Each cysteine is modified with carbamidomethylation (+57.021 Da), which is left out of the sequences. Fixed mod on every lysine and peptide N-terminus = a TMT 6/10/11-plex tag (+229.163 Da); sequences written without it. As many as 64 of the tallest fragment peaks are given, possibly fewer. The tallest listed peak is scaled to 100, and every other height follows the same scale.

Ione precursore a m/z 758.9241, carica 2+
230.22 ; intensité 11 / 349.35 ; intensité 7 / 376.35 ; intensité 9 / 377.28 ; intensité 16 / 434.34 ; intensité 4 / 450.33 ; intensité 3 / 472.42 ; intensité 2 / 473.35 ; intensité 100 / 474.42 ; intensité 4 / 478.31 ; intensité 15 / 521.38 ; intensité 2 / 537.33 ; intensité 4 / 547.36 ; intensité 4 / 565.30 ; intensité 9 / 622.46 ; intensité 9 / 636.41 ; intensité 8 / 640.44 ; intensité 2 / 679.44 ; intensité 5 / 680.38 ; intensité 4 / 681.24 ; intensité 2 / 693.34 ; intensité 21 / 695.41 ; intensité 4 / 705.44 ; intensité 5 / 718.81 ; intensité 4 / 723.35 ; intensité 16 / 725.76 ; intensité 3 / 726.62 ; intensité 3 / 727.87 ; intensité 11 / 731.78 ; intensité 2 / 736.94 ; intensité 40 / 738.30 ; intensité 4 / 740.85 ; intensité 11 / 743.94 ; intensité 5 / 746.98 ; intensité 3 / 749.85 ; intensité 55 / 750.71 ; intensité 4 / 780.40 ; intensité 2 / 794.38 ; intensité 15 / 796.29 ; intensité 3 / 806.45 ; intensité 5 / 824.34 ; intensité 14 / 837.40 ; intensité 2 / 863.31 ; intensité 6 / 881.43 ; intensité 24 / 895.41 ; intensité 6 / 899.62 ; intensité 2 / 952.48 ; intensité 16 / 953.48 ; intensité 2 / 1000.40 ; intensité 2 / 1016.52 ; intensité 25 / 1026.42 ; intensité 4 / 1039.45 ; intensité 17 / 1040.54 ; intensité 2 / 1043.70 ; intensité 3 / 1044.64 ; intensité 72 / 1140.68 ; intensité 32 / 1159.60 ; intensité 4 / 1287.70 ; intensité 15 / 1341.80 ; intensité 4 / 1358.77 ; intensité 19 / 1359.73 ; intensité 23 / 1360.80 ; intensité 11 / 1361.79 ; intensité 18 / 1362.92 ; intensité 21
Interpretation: FTSGTTGYPK
Confidence: 0.99
PTMs: only the fixed ones; Chemical formula: C64[13C]8H111N13[15N]2O20; Monoisotopic mass: 1515.8339 Da; Precursor mass error: -0.2 ppm; Explained intensity: 68%; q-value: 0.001; Source protein: Acyl-coenzyme A synthetase ACSM1, mitochondrial (Acsm1, Q91VA0); Residues: 221-230; Protein's organism: Mus musculus; Measured neutral mass: 1515.834 Da; Peptide ends: one end was not made by the enzyme; Residues whose order the peaks leave open: none
Assignments: {"y1": 376.35, "y2": 473.35, "y3": 636.41, "y4": 693.34, "y5": 794.38, "y6": 895.41, "y7": 952.48, "y8": 1039.45, "y9": 1140.68, "b1": 377.28, "b2": 478.31, "b3": 565.30, "b4": 622.46, "b5": 723.35, "b6": 824.34, "b7": 881.43, "b8": 1044.64, "b3-18": 547.36, "b5-18": 705.44, "b6-18": 806.45, "b7-18": 863.31, "b8-18": 1026.42, "a1": 349.35, "a2": 450.33, "a3": 537.33, "a5": 695.41, "a8": 1016.52, "prec-18(2+)": 749.85, "y2 M+1": 474.42, "y7 M+1": 953.48, "y8 M+1": 1040.54}

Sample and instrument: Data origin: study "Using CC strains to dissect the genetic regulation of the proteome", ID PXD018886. organism=Mus musculus. Conditions of this sample: material: liver; strain: Collaborative Cross inbred strains (mixed); mixed: 10 Collaborative Cross mice of both sexes plus pooled reference channel. Proteolysis was carried out with trypsin. Which instrument and fragmentation? Orbitrap Fusion Lumos and CID. Expect fragment mass errors of up to 0.5 m/z.